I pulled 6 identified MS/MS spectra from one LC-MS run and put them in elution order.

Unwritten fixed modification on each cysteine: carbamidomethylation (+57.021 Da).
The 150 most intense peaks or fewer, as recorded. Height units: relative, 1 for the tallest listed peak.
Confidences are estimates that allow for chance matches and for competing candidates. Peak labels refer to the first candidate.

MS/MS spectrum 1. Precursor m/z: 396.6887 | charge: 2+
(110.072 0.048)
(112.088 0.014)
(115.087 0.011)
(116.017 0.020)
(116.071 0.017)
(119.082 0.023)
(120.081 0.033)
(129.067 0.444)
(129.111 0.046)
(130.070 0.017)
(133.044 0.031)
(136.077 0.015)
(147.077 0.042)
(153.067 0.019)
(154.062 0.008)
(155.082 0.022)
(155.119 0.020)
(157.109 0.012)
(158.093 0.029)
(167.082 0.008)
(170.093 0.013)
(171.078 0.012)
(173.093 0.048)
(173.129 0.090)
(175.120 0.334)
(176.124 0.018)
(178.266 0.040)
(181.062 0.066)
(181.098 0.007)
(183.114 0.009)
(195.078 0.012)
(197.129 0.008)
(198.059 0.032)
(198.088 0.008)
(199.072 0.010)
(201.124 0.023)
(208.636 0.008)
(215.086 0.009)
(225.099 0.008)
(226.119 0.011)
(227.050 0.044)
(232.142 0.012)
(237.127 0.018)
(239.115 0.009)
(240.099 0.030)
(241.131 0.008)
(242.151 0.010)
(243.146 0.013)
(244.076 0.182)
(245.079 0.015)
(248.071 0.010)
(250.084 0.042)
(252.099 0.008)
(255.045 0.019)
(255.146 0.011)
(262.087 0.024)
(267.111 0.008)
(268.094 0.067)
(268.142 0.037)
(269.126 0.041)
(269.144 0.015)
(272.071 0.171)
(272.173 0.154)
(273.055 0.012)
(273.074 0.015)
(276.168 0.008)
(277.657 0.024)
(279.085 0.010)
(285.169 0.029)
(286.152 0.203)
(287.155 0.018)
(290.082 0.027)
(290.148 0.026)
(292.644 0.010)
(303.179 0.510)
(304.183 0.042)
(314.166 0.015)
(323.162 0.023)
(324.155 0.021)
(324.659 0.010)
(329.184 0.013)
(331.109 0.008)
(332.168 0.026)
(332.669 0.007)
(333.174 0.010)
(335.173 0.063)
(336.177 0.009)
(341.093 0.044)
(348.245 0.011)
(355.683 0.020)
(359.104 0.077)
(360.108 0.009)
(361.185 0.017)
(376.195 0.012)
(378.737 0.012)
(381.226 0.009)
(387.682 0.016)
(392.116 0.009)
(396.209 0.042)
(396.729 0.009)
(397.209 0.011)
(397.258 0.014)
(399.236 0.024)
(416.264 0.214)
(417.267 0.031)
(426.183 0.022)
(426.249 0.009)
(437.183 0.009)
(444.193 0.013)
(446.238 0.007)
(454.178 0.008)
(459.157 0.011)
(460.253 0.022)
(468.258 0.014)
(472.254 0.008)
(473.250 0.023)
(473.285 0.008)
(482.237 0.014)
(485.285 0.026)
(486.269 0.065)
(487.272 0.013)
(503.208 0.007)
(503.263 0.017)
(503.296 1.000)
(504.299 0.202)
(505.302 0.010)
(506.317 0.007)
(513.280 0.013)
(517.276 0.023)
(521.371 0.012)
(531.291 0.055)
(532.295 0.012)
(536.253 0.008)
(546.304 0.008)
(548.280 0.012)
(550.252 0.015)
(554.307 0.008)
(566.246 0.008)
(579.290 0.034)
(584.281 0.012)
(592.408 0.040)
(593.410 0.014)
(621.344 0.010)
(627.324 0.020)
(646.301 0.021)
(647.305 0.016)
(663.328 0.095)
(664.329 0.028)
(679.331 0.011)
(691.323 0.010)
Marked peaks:
m/z 175.120: y1
m/z 290.148: y2
m/z 361.185: y3
m/z 460.253: y4
m/z 531.291: y5
m/z 691.323: y6
m/z 262.087: b2
m/z 157.109: y1-H2O
m/z 158.093: y1-NH3
m/z 513.280: y5-H2O
m/z 244.076: b2-H2O
m/z 387.682: prec-H2O²⁺
m/z 112.088: R-NH3 immonium
m/z 133.044: C(cam) immonium
m/z 176.124: y1 M+1
m/z 245.079: b2-H2O M+1
m/z 532.295: y5 M+1
Proposed peptides: {"TCAVADR": "90%"}
Chemical formula: C30H53N11O12S
Intensity explained: 13%
Bonds covered: 6 of 6
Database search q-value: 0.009

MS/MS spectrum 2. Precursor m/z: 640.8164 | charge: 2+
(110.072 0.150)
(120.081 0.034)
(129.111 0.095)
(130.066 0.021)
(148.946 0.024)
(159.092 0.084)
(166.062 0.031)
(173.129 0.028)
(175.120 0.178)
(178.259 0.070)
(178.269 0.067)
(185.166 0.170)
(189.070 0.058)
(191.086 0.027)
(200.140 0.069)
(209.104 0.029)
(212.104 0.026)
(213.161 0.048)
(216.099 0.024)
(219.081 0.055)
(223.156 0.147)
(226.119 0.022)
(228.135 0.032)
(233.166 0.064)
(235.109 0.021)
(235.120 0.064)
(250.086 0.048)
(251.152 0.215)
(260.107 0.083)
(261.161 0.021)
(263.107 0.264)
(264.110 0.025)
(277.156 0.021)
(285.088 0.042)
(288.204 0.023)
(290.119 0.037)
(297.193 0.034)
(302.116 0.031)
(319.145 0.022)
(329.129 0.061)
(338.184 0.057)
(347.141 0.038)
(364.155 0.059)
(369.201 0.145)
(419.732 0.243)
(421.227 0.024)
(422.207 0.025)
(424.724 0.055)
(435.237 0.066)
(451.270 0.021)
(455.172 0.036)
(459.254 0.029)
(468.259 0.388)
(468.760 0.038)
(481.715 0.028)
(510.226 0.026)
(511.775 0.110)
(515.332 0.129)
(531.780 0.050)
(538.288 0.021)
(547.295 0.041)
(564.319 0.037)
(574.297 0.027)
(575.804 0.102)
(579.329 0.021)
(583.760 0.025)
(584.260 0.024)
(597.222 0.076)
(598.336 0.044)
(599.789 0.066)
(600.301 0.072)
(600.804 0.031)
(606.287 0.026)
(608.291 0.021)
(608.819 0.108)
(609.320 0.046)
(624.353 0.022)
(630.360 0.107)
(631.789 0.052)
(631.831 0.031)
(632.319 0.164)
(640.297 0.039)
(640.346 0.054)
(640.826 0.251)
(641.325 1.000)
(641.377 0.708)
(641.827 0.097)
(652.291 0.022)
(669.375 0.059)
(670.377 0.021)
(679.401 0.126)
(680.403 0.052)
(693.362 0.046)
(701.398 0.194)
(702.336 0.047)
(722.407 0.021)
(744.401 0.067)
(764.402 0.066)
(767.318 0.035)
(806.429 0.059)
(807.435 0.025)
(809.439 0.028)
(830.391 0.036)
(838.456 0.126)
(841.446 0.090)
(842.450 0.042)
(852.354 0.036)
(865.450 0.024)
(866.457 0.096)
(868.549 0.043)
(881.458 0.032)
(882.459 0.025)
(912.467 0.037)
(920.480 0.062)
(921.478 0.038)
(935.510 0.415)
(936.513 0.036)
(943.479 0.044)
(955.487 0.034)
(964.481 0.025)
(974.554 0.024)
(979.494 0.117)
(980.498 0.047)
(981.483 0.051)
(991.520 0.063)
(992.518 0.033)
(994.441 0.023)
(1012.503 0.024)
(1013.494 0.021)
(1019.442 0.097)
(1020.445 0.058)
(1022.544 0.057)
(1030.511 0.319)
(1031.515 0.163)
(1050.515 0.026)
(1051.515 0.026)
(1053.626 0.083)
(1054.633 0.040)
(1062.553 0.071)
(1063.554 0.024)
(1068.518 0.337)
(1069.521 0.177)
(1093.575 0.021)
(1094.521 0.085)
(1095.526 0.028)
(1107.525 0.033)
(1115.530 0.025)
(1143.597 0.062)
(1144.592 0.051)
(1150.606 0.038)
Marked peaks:
m/z 175.120: y1
m/z 288.204: y2
m/z 451.270: y3
m/z 598.336: y4
m/z 669.375: y5
m/z 806.429: y6
m/z 920.480: y7
m/z 991.520: y8
m/z 1062.553: y9
m/z 531.780: y9²⁺
m/z 219.081: b2
m/z 290.119: b3
m/z 226.119: b3-CH4SO
m/z 191.086: a2
m/z 608.819: prec-CH4SO²⁺
m/z 110.072: H immonium
m/z 120.081: F immonium
m/z 609.320: prec-CH4SO²⁺ M+1
m/z 670.377: y5 M+1
m/z 807.435: y6 M+1
m/z 921.478: y7 M+1
m/z 992.518: y8 M+1
m/z 1063.554: y9 M+1
Proposed peptides: {"M(ox)AAANHAFYLR": "90%"}
Chemical formula: C57H85N17O15S
Intensity explained: 11%
Bonds covered: 9 of 10
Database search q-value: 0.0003

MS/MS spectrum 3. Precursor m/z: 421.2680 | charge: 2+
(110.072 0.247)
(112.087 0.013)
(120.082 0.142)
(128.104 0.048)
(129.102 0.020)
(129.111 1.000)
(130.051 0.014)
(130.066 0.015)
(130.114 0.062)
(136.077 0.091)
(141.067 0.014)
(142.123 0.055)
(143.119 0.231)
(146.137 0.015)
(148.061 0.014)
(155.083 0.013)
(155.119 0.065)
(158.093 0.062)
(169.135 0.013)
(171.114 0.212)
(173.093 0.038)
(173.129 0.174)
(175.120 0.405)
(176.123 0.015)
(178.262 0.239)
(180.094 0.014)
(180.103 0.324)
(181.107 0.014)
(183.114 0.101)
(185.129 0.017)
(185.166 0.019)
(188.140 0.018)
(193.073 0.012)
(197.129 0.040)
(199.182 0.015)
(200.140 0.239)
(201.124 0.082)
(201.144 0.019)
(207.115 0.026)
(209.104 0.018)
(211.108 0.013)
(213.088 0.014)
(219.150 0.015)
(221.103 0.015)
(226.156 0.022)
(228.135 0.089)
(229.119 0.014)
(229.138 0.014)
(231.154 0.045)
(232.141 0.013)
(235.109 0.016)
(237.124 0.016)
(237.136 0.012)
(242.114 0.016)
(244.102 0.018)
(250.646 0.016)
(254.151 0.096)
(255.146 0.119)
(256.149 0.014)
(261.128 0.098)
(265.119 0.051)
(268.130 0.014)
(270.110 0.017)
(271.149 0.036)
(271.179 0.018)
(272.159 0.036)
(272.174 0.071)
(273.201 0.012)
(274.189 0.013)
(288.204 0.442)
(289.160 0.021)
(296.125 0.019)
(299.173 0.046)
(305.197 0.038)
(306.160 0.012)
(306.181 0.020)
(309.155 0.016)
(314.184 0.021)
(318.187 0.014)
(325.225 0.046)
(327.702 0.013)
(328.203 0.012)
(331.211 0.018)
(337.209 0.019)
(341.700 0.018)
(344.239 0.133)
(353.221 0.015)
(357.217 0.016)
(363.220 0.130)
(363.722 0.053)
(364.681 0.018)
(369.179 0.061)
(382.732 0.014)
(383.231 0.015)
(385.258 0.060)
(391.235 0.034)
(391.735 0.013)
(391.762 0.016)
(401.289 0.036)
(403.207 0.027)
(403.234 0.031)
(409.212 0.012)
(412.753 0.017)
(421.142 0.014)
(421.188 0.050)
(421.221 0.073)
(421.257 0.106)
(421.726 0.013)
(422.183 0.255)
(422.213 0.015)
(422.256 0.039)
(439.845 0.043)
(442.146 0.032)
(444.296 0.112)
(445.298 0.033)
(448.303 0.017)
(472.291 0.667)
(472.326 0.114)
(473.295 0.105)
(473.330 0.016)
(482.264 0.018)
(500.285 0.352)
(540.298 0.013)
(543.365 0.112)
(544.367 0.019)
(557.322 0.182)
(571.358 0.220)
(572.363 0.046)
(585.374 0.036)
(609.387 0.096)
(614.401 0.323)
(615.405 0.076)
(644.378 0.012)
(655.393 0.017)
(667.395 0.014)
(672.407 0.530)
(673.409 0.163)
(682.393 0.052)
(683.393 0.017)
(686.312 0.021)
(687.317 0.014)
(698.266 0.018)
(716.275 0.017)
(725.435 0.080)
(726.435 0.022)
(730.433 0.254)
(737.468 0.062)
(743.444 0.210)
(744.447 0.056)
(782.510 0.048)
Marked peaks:
m/z 175.120: y1
m/z 274.189: y2
m/z 331.211: y3
m/z 444.296: y4
m/z 543.365: y5
m/z 614.401: y6
m/z 228.135: b2
m/z 299.173: b3
m/z 158.093: y1-NH3
m/z 314.184: y3-NH3
m/z 211.108: b2-NH3
m/z 200.140: a2
m/z 271.179: a3
m/z 412.753: prec-NH3²⁺
m/z 112.087: R-NH3 immonium
m/z 176.123: y1 M+1
m/z 201.144: a2 M+1
m/z 229.138: b2 M+1
m/z 445.298: y4 M+1
m/z 544.367: y5 M+1
m/z 615.405: y6 M+1
Proposed peptides: {"NLAVIGVR": "90%"}
Chemical formula: C37H68N12O10
Intensity explained: 15%
Bonds covered: 6 of 7
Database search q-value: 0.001

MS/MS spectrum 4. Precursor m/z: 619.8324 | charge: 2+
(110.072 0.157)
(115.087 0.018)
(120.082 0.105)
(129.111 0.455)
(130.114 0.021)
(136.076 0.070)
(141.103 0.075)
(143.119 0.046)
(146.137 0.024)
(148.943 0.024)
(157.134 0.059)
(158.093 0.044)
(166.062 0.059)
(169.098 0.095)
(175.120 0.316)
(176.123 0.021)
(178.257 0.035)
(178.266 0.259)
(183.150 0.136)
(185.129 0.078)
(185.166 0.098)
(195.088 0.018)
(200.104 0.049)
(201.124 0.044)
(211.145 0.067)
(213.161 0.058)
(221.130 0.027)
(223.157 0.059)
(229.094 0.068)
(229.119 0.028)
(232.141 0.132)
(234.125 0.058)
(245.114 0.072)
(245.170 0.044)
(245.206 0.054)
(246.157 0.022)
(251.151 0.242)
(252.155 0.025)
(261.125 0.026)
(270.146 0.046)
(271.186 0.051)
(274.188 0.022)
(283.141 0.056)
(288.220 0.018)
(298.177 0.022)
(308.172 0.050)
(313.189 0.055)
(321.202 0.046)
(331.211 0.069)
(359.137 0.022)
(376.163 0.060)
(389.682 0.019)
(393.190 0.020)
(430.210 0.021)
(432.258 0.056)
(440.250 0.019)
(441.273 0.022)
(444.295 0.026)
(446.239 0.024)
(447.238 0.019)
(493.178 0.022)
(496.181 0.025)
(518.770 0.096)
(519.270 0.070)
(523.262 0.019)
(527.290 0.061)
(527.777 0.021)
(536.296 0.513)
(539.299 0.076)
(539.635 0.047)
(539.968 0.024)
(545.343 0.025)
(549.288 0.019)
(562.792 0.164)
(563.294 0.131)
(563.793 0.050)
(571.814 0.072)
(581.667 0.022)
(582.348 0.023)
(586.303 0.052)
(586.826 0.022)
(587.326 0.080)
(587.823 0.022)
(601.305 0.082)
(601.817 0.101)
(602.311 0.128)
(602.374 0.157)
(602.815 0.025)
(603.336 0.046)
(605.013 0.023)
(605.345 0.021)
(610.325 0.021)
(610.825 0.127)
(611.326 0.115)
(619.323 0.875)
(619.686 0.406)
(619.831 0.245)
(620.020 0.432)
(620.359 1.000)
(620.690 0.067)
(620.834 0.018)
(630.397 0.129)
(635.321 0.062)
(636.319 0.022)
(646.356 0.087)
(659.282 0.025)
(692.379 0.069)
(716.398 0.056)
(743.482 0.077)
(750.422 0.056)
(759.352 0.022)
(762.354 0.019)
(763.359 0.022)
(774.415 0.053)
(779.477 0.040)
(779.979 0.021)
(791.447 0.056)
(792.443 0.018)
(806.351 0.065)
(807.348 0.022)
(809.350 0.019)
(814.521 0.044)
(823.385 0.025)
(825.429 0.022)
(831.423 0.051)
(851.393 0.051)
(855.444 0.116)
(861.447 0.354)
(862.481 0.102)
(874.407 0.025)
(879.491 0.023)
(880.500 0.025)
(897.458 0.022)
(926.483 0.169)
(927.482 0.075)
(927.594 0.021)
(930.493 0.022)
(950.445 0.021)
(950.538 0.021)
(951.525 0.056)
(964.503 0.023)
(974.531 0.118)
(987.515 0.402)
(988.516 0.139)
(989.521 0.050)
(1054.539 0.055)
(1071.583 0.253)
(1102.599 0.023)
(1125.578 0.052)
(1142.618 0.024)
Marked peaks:
m/z 175.120: y1
m/z 274.188: y2
m/z 331.211: y3
m/z 432.258: y4
m/z 545.343: y5
m/z 692.379: y6
m/z 855.444: y7
m/z 926.483: y8
m/z 1054.539: y9
m/z 527.777: y9²⁺
m/z 1125.578: y10
m/z 185.129: b2
m/z 313.189: b3
m/z 158.093: y1-NH3
m/z 791.447: y7-CH4SO
m/z 862.481: y8-CH4SO
m/z 518.770: y9-H2O²⁺
m/z 157.134: a2
m/z 610.825: prec-H2O²⁺
m/z 619.831: prec²⁺
m/z 136.076: Y immonium
m/z 176.123: y1 M+1
m/z 519.270: y9-H2O²⁺ M+1
m/z 611.326: prec-H2O²⁺ M+1
m/z 792.443: y7-CH4SO M+1
m/z 927.482: y8 M+1
Proposed peptides: {"IAQAYM(ox)LTGVR": "99%"}
Chemical formula: C54H91N15O16S
Intensity explained: 17%
Bonds covered: 10 of 10
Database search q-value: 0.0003

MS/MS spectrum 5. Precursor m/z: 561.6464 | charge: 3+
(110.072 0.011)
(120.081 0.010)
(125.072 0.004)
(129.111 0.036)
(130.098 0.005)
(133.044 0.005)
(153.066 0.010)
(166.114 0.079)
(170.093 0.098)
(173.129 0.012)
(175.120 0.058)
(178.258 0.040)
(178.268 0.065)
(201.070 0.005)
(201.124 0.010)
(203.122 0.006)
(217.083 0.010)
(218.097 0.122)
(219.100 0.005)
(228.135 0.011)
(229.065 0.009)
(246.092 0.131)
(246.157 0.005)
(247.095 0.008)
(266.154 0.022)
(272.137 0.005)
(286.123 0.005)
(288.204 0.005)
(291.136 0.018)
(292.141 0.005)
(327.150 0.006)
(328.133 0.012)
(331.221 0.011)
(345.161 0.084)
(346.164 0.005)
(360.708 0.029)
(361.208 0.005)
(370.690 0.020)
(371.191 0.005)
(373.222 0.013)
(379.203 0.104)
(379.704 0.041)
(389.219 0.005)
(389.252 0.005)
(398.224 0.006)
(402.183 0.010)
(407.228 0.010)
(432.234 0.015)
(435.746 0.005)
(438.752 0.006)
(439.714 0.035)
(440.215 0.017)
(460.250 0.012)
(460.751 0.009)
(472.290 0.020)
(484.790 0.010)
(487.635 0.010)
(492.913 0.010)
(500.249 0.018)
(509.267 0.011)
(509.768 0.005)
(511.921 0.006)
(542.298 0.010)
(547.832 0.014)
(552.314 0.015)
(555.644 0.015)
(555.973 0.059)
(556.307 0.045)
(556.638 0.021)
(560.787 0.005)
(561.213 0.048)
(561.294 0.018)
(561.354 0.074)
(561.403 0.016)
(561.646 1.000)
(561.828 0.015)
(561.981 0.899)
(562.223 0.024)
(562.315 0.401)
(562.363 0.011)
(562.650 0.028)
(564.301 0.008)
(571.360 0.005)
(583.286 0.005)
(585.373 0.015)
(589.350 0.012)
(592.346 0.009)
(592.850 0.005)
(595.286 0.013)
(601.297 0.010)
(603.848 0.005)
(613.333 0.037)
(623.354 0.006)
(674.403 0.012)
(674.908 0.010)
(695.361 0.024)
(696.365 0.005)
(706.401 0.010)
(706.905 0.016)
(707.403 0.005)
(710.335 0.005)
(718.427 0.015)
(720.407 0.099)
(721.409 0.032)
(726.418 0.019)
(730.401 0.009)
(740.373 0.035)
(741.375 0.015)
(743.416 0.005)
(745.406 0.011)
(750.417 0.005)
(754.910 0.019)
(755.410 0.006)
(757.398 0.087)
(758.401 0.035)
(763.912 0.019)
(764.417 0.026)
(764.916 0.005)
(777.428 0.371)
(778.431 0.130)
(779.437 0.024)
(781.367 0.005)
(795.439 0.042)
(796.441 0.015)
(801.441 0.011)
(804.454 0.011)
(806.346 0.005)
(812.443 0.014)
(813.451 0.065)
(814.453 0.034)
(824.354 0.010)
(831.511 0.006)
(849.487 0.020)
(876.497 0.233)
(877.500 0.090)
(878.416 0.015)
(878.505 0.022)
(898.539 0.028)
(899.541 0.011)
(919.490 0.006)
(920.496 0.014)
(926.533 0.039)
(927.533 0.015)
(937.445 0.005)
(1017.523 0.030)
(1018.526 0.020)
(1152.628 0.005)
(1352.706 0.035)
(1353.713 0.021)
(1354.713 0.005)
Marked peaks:
m/z 175.120: y1
m/z 331.221: y2
m/z 166.114: y2²⁺
m/z 266.154: y4²⁺
m/z 757.398: y6
m/z 379.203: y6²⁺
m/z 435.746: y7²⁺
m/z 592.346: y10²⁺
m/z 706.401: y12²⁺
m/z 763.912: y13²⁺
m/z 272.137: b2
m/z 500.249: b4
m/z 613.333: b5
m/z 726.418: b6
m/z 813.451: b7
m/z 407.228: b7²⁺
m/z 926.533: b8
m/z 1152.628: b10
m/z 1352.706: b12
m/z 754.910: b13²⁺
m/z 740.373: y6-NH3
m/z 370.690: y6-NH3²⁺
m/z 795.439: b7-H2O
m/z 398.224: b7-H2O²⁺
m/z 898.539: a8
m/z 555.644: prec-H2O³⁺
m/z 555.973: prec-NH3³⁺
m/z 561.646: prec³⁺
m/z 583.286: int(PEAER)
m/z 371.191: y6-NH3²⁺ M+1
m/z 379.704: y6²⁺ M+1
m/z 556.307: prec-NH3³⁺ M+1
m/z 556.638: prec-NH3³⁺ M+2
m/z 561.981: prec³⁺ M+1
m/z 562.315: prec³⁺ M+2
m/z 562.650: prec³⁺ M+3
m/z 592.850: y10²⁺ M+1
m/z 706.905: y12²⁺ M+1
m/z 707.403: y12²⁺ M+2
m/z 741.375: y6-NH3 M+1
m/z 755.410: b13²⁺ M+1
m/z 758.401: y6 M+1
m/z 764.417: y13²⁺ M+1
m/z 764.916: y13²⁺ M+2
m/z 796.441: b7-H2O M+1
m/z 814.453: b7 M+1
m/z 899.541: a8 M+1
m/z 927.533: b8 M+1
m/z 1353.713: b12 M+1
m/z 1354.713: b12 M+2
Proposed peptides: {"RDVELLSIPEAERR": "99%"}
Chemical formula: C71H123N23O24
Intensity explained: 58%
Bonds covered: 10 of 13
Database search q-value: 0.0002
Likely co-fragmented peptide: NMVGPAYTLR (2+), giving b2 246.092, y2 288.204, b3 345.161, y3 389.252, b4 402.183, y4 552.314, y5 623.354, y6 720.407, y7 777.428, y8 876.497

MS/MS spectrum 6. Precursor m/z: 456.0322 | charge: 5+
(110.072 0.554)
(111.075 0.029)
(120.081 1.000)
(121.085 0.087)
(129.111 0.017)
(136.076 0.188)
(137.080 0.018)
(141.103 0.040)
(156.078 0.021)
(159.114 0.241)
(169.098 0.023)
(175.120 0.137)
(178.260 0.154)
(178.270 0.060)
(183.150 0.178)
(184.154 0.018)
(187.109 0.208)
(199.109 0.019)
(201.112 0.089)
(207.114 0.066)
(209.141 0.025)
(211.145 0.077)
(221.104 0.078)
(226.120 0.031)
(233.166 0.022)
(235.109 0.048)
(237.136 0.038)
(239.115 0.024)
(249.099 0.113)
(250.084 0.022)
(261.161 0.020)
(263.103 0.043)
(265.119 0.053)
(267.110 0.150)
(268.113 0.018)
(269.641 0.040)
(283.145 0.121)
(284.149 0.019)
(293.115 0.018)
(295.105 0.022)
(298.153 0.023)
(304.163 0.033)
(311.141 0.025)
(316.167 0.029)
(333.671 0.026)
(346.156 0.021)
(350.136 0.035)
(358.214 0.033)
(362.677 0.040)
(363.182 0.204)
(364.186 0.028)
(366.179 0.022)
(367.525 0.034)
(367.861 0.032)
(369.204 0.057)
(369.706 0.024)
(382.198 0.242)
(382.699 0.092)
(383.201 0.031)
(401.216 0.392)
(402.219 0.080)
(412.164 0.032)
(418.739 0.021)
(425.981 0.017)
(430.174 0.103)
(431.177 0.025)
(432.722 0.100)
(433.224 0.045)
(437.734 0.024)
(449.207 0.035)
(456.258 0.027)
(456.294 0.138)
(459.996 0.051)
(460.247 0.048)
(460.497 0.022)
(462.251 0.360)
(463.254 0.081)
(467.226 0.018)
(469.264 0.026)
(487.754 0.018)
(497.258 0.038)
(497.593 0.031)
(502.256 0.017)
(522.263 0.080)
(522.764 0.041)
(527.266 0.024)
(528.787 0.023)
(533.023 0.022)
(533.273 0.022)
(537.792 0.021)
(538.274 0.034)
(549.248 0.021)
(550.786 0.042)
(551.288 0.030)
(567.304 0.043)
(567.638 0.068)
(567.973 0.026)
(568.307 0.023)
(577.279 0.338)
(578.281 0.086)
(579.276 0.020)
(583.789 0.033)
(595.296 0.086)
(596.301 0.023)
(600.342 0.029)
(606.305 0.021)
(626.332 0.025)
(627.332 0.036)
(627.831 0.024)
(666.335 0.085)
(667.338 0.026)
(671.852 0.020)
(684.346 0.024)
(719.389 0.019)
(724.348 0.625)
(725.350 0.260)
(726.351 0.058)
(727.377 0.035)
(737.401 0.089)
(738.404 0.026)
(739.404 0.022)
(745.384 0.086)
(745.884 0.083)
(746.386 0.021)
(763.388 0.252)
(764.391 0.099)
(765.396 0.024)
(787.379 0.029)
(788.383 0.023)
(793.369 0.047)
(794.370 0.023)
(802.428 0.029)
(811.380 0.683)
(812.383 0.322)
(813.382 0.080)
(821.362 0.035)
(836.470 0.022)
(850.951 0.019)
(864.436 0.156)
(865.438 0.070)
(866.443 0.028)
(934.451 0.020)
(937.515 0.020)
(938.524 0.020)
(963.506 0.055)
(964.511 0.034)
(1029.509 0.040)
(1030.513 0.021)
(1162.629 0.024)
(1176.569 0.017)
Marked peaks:
m/z 175.120: y1
m/z 304.163: y2
m/z 401.216: y3
m/z 201.112: y3²⁺
m/z 538.274: y4
m/z 269.641: y4²⁺
m/z 595.296: y5
m/z 298.153: y5²⁺
m/z 666.335: y6
m/z 333.671: y6²⁺
m/z 763.388: y7
m/z 382.198: y7²⁺
m/z 864.436: y8
m/z 432.722: y8²⁺
m/z 963.506: y9
m/z 550.786: y10²⁺
m/z 367.525: y10³⁺
m/z 671.852: y12²⁺
m/z 745.384: y13²⁺
m/z 497.258: y13³⁺
m/z 567.304: y15³⁺
m/z 311.141: b2
m/z 787.379: b6
m/z 934.451: b7
m/z 1176.569: b9
m/z 606.305: y11-H2O²⁺
m/z 283.145: a2
m/z 141.103: int(PA-CO)
m/z 169.098: int(PA)
m/z 183.150: int(PI-CO)
m/z 199.109: int(TP)
m/z 209.141: int(HV-CO)
m/z 211.145: int(PI)
m/z 226.120: int(PAG)
m/z 233.166: int(IF-CO)
m/z 237.136: int(HV)
m/z 239.115: int(EH-CO)
m/z 249.099: int(EH-H2O)
m/z 261.161: int(IF)
m/z 265.119: int(YE-CO)
m/z 267.110: int(EH)
m/z 293.115: int(YE)
m/z 358.214: int(PIF)
m/z 366.179: int(EHV)
m/z 412.164: int(YEH-H2O)
m/z 430.174: int(YEH)
m/z 467.226: int(EHVT)
m/z 527.266: int(FLEH)
m/z 600.342: int(PIFLE)
m/z 737.401: int(PIFLEH)
m/z 110.072: H immonium
m/z 120.081: F immonium
m/z 136.076: Y immonium
m/z 111.075: H immonium M+1
m/z 121.085: F immonium M+1
m/z 137.080: Y immonium M+1
m/z 184.154: int(PI-CO) M+1
m/z 268.113: int(EH) M+1
m/z 284.149: a2 M+1
m/z 367.861: y10³⁺ M+1
m/z 382.699: y7²⁺ M+1
m/z 383.201: y7²⁺ M+2
m/z 402.219: y3 M+1
m/z 431.177: int(YEH) M+1
m/z 433.224: y8²⁺ M+1
m/z 497.593: y13³⁺ M+1
m/z 551.288: y10²⁺ M+1
m/z 567.638: y15³⁺ M+1
m/z 567.973: y15³⁺ M+2
m/z 568.307: y15³⁺ M+3
m/z 596.301: y5 M+1
m/z 667.338: y6 M+1
m/z 738.404: int(PIFLEH) M+1
m/z 739.404: int(PIFLEH) M+2
m/z 745.884: y13²⁺ M+1
m/z 746.386: y13²⁺ M+2
m/z 764.391: y7 M+1
m/z 765.396: y7 M+2
m/z 788.383: b6 M+1
m/z 865.438: y8 M+1
m/z 866.443: y8 M+2
m/z 964.511: y9 M+1
Proposed peptides: {"FYEHPIFLEHVTPAGHPER": "99%"}
Chemical formula: C107H150N28O28
Intensity explained: 53%
Bonds covered: 14 of 18
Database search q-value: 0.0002
Likely co-fragmented peptide: VSFDVGMR (2+), giving b2 187.109, y3 363.182, b4 449.207, y4 462.251, y5 577.279, y6 724.348, y7 811.380

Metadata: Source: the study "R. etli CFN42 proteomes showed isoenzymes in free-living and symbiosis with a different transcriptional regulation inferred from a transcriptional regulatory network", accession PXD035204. The specimen is from Rhizobium etli CFN 42. Sample conditions: strain: CFN42; material: bacteroids from root nodules; setting: symbiosis with Phaseolus vulgaris; time: 18 days post-inoculation. Proteins were proteolysed with trypsin. Mass spectrometer: LTQ. Fragmentation method: HCD.